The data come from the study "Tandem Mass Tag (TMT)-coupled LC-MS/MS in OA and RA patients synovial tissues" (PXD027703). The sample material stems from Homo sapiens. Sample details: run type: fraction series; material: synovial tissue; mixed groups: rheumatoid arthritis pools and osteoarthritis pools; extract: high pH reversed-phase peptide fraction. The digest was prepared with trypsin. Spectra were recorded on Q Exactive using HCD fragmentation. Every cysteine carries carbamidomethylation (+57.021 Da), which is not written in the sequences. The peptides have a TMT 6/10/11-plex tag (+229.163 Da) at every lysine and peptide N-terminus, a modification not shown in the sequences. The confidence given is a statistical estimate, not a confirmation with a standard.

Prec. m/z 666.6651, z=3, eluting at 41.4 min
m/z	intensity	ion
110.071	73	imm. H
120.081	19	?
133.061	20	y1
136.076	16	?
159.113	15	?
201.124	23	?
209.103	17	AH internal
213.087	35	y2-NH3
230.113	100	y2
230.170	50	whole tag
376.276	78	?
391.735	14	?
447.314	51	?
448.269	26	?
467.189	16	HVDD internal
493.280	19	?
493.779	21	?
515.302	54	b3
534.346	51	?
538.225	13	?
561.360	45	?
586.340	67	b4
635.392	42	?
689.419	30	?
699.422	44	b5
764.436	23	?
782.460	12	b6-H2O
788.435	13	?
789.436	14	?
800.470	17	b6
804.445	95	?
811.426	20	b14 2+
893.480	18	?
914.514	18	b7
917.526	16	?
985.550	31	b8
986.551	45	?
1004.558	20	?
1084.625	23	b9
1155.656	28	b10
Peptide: VADALTNAVAHVDDM(+15.99)PN (confidence 0.99)
Formula: C81[13C]4H137N22[15N]O30S; Calculated mass: 1996.9727 Da; Precursor error: +0.4 ppm; Matched intensity: 47%; Cleavages seen: 11 of 16; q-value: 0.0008; Species: Homo sapiens; Specificity: one end was not made by the enzyme; Residues whose order the peaks leave open: V1-D3, H11-D14